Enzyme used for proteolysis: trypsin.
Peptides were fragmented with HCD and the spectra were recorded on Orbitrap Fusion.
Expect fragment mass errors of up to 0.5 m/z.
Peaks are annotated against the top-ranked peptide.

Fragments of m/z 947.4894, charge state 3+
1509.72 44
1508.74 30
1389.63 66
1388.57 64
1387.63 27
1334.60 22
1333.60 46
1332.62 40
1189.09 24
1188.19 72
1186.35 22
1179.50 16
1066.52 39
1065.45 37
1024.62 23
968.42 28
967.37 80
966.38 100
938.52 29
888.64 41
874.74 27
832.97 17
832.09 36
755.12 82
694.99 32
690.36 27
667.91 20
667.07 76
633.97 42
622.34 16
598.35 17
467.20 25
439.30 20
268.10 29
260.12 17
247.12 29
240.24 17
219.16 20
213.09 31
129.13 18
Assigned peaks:
622.34	y5
966.38	y9
1065.45	y10
1332.62	y13
667.07	y13^2
467.20	b4
633.97	b12^2
690.36	b13^2
1508.74	b14
755.12	b14^2
832.09	b16^2
888.64	b17^2
1333.60	b26^2
439.30	a4
Candidate: TDLHGTAVRVTDIEPGLVGGTEFSNVR (0.90)
Monoisotopic mass: 2839.4464 Da
Precursor error: -0.0 ppm
Explained intensity: 43%
Bonds covered: 9 of 26
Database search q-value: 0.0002